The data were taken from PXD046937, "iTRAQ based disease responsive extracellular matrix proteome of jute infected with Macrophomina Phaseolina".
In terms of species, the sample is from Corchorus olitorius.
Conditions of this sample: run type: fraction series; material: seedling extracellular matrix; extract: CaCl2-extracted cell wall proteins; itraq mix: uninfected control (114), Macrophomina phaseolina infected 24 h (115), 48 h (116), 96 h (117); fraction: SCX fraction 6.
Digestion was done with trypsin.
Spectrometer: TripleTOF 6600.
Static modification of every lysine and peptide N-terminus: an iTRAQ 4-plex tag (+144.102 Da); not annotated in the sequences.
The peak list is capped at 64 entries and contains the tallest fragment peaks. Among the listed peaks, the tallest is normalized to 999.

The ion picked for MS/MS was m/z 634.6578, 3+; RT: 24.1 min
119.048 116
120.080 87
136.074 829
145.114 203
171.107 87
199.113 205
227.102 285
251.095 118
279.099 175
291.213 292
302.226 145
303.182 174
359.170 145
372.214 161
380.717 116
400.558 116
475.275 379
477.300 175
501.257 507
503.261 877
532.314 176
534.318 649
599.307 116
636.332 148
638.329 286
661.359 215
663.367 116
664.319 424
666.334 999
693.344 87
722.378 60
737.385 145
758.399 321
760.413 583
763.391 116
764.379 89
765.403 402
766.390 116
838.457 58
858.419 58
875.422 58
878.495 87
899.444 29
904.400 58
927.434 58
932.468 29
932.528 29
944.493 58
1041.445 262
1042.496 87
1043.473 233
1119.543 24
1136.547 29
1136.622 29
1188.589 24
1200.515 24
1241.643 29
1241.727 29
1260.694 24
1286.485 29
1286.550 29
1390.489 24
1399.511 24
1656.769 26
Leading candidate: ASAEYVYDVPEGWK
Chance of being right: 99%
Modifications: only the fixed ones
Molecular formula: C83[13C]6H128N18[15N]2O26
Theoretical neutral mass: 1900.9451 Da
Explained intensity: 61%
Bond coverage: 10 of 13
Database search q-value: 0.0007
Protein's organism: Corchorus olitorius
Precursor neutral mass: 1900.952 Da
Fragment annotation:
ion	m/z
y1	291.213
y2	477.300
y3	534.318
y4	663.367
y5	760.413
y5^2	380.717
b2	303.182
b4	503.261
b5	666.334
b6	765.403
b8	1043.473
y5-NH3^2	372.214
y8-H2O	1119.543
a4	475.275
a5	638.329
internal-PE-CO	199.113
internal-PE	227.102
internal-YD	279.099
imm Y	136.074
whole tag	145.114